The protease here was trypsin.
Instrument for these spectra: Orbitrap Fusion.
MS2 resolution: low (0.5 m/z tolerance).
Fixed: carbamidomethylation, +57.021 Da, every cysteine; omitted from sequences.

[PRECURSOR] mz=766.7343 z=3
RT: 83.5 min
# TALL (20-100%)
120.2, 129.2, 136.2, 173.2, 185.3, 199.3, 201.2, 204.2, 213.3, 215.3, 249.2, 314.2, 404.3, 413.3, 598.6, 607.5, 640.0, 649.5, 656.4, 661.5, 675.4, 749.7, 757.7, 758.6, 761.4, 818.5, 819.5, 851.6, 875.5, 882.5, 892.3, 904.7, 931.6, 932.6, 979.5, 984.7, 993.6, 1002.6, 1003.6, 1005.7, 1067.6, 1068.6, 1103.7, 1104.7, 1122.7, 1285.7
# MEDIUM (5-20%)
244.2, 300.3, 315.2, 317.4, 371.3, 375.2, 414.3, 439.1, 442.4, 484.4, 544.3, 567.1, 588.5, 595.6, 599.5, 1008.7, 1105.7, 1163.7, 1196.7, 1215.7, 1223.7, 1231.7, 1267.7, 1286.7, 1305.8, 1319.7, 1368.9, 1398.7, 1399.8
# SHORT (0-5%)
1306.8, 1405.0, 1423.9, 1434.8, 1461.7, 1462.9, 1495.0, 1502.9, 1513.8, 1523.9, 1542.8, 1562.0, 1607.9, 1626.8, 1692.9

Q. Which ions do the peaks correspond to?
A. {"204.2": "y2", "317.4": "y3", "404.3": "y4", "588.5": "y6", "818.5": "y8", "931.6": "y9", "1002.6": "y10", "1103.7": "y11", "1231.7": "y12", "201.2": "b2", "314.2": "b3", "413.3": "b4", "656.4": "b6", "757.7": "b7", "904.7": "b8", "1067.6": "b9", "598.6": "b10^2", "129.2": "y1-H2O", "300.3": "y3-NH3", "607.5": "y12-H2O^2", "640.0": "b11-H2O^2", "1692.9": "b15-H2O", "173.2": "a2", "120.2": "Imm-F", "136.2": "Imm-Y", "819.5": "y8 M+1", "932.6": "y9 M+1", "1003.6": "y10 M+1"}

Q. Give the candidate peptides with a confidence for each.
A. AEIVKDTFYQTALDDAISLGK 0.99

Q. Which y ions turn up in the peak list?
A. y2, y3, y4, y6, y8, y9, y10, y11 and y12.

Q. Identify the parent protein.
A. NAD kinase 2, chloroplastic (NADK2, Q9C5W3), residues 302 to 322; the same sequence is also encoded elsewhere (other genes: 2).

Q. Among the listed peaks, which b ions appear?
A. b2, b3, b4, b6, b7, b8, b9 and b10.